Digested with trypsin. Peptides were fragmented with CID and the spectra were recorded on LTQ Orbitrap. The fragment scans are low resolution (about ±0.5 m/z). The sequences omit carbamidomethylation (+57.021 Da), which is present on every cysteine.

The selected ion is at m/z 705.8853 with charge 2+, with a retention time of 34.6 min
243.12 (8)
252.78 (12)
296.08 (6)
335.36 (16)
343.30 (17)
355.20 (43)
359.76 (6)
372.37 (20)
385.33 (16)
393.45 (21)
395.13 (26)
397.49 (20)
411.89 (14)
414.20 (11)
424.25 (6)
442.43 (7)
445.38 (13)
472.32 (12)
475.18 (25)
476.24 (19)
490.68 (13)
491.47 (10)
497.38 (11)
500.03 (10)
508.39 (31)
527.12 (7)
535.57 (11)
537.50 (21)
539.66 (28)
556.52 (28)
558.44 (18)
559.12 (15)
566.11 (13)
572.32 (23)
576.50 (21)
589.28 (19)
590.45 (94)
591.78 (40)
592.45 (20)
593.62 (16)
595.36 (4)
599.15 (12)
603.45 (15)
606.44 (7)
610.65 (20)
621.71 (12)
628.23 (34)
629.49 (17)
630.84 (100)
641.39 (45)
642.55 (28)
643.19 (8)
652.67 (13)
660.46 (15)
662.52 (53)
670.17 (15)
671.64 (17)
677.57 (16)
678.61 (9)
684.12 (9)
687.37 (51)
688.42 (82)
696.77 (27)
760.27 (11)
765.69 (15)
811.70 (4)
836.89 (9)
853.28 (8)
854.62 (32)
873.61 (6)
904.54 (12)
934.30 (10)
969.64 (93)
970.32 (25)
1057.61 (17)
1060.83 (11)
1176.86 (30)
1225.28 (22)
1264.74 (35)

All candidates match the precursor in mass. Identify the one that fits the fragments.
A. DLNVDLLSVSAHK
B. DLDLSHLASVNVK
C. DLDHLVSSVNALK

Answer: A

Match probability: 99%
Assignments: y(9) (969.64), y(3) (355.20), y(11)²⁺ (591.78), b(12) (1264.74), y(6) (628.23), y(8) (854.62), b(3) (343.30), b(4)-H2O (424.25)